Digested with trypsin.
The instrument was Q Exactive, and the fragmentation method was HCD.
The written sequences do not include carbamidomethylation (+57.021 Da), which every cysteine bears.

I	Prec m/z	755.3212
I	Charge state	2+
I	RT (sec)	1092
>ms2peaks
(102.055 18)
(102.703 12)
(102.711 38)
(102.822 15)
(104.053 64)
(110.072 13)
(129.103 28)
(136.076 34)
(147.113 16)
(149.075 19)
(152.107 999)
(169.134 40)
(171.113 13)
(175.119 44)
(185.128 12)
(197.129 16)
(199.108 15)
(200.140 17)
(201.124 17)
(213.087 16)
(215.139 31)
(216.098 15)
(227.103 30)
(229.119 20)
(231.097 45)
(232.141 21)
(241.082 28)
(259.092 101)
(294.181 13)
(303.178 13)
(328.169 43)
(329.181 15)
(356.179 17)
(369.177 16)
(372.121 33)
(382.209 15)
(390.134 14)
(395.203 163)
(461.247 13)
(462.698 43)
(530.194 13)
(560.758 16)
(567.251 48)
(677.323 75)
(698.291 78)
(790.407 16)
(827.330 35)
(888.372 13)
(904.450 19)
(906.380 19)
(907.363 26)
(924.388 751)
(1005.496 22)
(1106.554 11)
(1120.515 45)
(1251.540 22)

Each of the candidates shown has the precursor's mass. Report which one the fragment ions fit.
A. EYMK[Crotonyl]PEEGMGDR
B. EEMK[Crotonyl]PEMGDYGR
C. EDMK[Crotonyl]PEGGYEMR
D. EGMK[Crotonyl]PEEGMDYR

B; EEMK[Crotonyl]PEMGDYGR. Match counts for b and y ions: 1 for A, 13 for B, 1 for C and 1 for D.

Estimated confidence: 0.99
Peaks accounted for: 102.055 [a(1)], 104.053 [imm M], 136.076 [imm Y], 175.119 [y(1)], 199.108 [int. PE-CO], 227.103 [int. PE], 231.097 [a(2)], 232.141 [y(2)], 241.082 [b(2)-H2O], 259.092 [b(2)], 294.181 [int. K[Crotonyl]P], 328.169 [int. MK[Crotonyl]], 372.121 [b(3)-H2O], 390.134 [b(3)], 395.203 [y(3)], 462.698 [y(8)^2+], 530.194 [int. PEMGD], 560.758 [y(9)^2+], 567.251 [y(5)], 698.291 [y(6)], 827.330 [y(7)], 906.380 [y(8)-H2O], 907.363 [y(8)-NH3], 924.388 [y(8)], 1120.515 [y(9)], 1251.540 [y(10)]